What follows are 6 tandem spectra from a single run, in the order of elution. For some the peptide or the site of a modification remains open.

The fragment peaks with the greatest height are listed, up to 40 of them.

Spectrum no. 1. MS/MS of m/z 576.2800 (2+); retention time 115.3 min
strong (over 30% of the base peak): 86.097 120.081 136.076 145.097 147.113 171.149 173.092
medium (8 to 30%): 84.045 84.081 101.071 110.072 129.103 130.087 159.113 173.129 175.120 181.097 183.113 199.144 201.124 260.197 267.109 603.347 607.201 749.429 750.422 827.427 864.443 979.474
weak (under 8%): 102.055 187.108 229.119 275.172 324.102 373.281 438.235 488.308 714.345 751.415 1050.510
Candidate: TADN(+0.98)FNDILK 0.85 or TADNFN(+0.98)DILK 0.10
Localization is not certain.
PTMs: deamidation on N4 | Elemental formula: C50H78N12O19 | Error: -4.5 ppm | Backbone bonds with an ion: 7 of 9 | Species: Homo sapiens
Fragment matches for the leading candidate: [(147.113, "y(1)"), (260.197, "y(2)"), (373.281, "y(3)"), (488.308, "y(4)"), (864.443, "y(7)"), (979.474, "y(8)"), (1050.510, "y(9)"), (173.092, "b(2)"), (129.103, "y(1)-H2O"), (130.087, "y(1)-NH3"), (145.097, "a(2)"), (201.124, "int(DI-CO)"), (229.119, "int(DI)"), (84.081, "immonium K-NH3"), (86.097, "immonium L/I"), (120.081, "immonium F")]

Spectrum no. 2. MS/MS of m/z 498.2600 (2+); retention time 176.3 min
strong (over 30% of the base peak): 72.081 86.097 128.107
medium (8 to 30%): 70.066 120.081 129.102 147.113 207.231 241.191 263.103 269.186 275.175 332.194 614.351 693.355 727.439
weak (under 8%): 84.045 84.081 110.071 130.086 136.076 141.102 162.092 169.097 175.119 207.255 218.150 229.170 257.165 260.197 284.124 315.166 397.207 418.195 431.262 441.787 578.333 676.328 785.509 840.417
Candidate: (+42.01)-LFDFVNAK 0.99
PTMs: acetylation on the N-terminus | Elemental formula: C48H70N10O13 | Error: -7.0 ppm | Backbone bonds with an ion: 7 of 7 | Species: Homo sapiens
Fragment matches: [(147.113, "y(1)"), (218.150, "y(2)"), (332.194, "y(3)"), (431.262, "y(4)"), (578.333, "y(5)"), (693.355, "y(6)"), (840.417, "y(7)"), (418.195, "b(3)"), (129.102, "y(1)-H2O"), (130.086, "y(1)-NH3"), (315.166, "y(3)-NH3"), (676.328, "y(6)-NH3"), (128.107, "a(1)"), (275.175, "a(2)"), (263.103, "int(FD)"), (72.081, "immonium V"), (84.081, "immonium K-NH3"), (86.097, "immonium L/I"), (120.081, "immonium F")]

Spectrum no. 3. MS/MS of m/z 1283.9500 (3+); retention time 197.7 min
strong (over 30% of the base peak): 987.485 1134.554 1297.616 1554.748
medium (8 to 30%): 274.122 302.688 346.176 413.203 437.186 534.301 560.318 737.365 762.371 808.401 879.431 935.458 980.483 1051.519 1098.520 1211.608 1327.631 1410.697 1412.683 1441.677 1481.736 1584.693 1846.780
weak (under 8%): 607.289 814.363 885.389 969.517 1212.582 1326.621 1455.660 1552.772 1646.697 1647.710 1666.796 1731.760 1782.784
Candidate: SQHLGPSDIYLDDLPSLDSENAALYFPQSDSGLGAR selected as M+1 0.90
PTMs: none | Elemental formula: C168H254N44O60 | Backbone bonds with an ion: 15 of 35 | Species: Homo sapiens
Fragment matches: [(560.318, "y(6)"), (762.371, "y(8)"), (987.485, "y(10)"), (1134.554, "y(11)"), (1297.616, "y(12)"), (1410.697, "y(13)"), (1481.736, "y(14)"), (1552.772, "y(15)"), (1666.796, "y(16)"), (935.458, "b(9)"), (1098.520, "b(10)"), (1211.608, "b(11)"), (1326.621, "b(12)"), (1441.677, "b(13)"), (1554.748, "b(14)"), (413.203, "int(PSDI)"), (1327.631, "b(12) M+1")]

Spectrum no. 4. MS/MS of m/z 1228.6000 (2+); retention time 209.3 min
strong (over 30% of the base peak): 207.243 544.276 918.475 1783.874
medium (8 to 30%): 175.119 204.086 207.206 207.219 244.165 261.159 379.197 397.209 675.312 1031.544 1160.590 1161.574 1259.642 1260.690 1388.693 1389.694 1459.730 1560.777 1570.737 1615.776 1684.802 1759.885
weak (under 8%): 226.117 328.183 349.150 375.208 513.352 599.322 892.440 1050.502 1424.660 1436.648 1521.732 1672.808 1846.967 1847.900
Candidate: FLSNFSAQTAEVEIPGEFLMPK selected as M+1 0.35 or FLSN(+0.98)FSAQTAEVEIPGEFLMPK 0.30 or FLSNFSAQ(+0.98)TAEVEIPGEFLMPK 0.25
Species: Homo sapiens
Fragment matches for the leading candidate: [(244.165, "y(2)"), (375.208, "y(3)"), (918.475, "y(8)"), (1031.544, "y(9)"), (1160.590, "y(10)"), (1259.642, "y(11)"), (1388.693, "y(12)"), (1459.730, "y(13)"), (1560.777, "y(14)"), (1759.885, "y(16)"), (261.159, "b(2)"), (1424.660, "b(13)"), (1050.502, "b(10)-NH3"), (349.150, "int(SNF)"), (544.276, "int(PGEFL)"), (675.312, "int(PGEFLM)"), (1389.694, "y(12) M+1")]

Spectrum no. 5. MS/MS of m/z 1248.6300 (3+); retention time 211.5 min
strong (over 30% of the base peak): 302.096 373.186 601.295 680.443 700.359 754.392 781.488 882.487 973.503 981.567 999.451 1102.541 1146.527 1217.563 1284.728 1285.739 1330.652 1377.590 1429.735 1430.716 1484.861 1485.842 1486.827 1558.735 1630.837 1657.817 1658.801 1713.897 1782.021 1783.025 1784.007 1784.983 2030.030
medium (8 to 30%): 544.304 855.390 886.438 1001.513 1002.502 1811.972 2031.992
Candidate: VKPDSEILVIEN(+0.98)GTAFPFQVEVLDESDNITAQPK 0.65 or VKPDSEILVIENGTAFPFQVEVLDESDNITAQPK selected as M+1 0.20
The 1 Da shift has two readings: isotope or deamidation.
Species: Homo sapiens
Fragment matches for the leading candidate: [(544.304, "y(5)"), (973.503, "y(9)"), (1102.541, "y(10)"), (1217.563, "y(11)"), (1330.652, "y(12)"), (1429.735, "y(13)"), (1558.735, "y(14)"), (1657.817, "y(15)"), (2030.030, "y(18)"), (882.487, "b(8)"), (981.567, "b(9)"), (1811.972, "b(17)"), (302.096, "int(EN(+0.98)G)"), (373.186, "int(PFQ)")]

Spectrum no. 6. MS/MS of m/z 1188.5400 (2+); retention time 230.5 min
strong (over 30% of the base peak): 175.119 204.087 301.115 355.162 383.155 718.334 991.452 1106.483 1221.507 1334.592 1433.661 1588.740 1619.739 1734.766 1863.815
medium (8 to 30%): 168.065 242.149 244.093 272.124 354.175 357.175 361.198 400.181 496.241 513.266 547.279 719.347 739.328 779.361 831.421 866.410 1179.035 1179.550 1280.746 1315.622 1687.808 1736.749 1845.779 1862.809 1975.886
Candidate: QDGVLQDWVIDDC(+57.02)IGNWWR selected as M+1 0.80 or QDGVLQ(+0.98)DWVIDDC(+57.02)IGNWWR 0.10
Species: Homo sapiens
Fragment matches for the leading candidate: [(175.119, "y(1)"), (361.198, "y(2)"), (547.279, "y(3)"), (718.334, "y(5)"), (831.421, "y(6)"), (991.452, "y(7)"), (1106.483, "y(8)"), (1221.507, "y(9)"), (1334.592, "y(10)"), (1433.661, "y(11)"), (1619.739, "y(12)"), (1734.766, "y(13)"), (1862.809, "y(14)"), (244.093, "b(2)"), (301.115, "b(3)"), (400.181, "b(4)"), (513.266, "b(5)"), (383.155, "b(4)-NH3"), (496.241, "b(5)-NH3"), (739.328, "b(7)-NH3"), (1179.035, "precursor-H2O++"), (242.149, "int(LQ)"), (272.124, "int(DGV)"), (357.175, "int(LQD)"), (1863.815, "y(14) M+1")]

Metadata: Species of origin: Homo sapiens. The study asks which proteins and pathways depend on ARID1A status in ovarian clear cell carcinoma cell lines. ARID1A wild-type OVCA429 cells with or without CRISPR knockout of ARID1A, and ARID1A-mutant OVISE cells with or without doxycycline-induced wild-type ARID1A expression, were compared by label-free proteomics in biological triplicates. The sample: strain: OVISE; material: cultured cells; genotype: ARID1A mutant with tet-inducible wild-type ARID1A; treatment: vehicle (DMSO); time: 96 h; medium: RPMI 1640 with 10% fetal calf serum. Peptides were produced with trypsin as the protease. Precursors were fragmented using HCD.